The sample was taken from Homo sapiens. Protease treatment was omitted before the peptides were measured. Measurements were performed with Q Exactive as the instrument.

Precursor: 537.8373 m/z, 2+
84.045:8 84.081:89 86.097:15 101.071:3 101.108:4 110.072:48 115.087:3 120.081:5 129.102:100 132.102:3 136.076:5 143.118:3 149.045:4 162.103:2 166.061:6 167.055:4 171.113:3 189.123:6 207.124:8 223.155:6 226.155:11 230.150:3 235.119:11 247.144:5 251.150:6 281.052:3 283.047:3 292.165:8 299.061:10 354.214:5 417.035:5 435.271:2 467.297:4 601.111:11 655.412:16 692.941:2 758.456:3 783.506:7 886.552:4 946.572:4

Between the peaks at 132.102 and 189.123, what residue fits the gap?
The interval measures 57.021 and matches glycine (G), residue mass 57.021.

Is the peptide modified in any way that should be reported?
No, nothing to report.

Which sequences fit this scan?
1. KYKPKQLGL [0.99]

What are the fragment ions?
m/z 84.081: immonium K-NH3
m/z 655.412: y6
m/z 86.097: immonium L/I
m/z 84.045: immonium Q-NH3
m/z 292.165: b2
m/z 783.506: y7
m/z 189.123: y2
m/z 136.076: immonium Y
m/z 946.572: y8
m/z 101.108: a1
m/z 886.552: b7
m/z 101.071: immonium Q
m/z 132.102: y1
m/z 171.113: y2-H2O

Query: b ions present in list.
b2 and b7.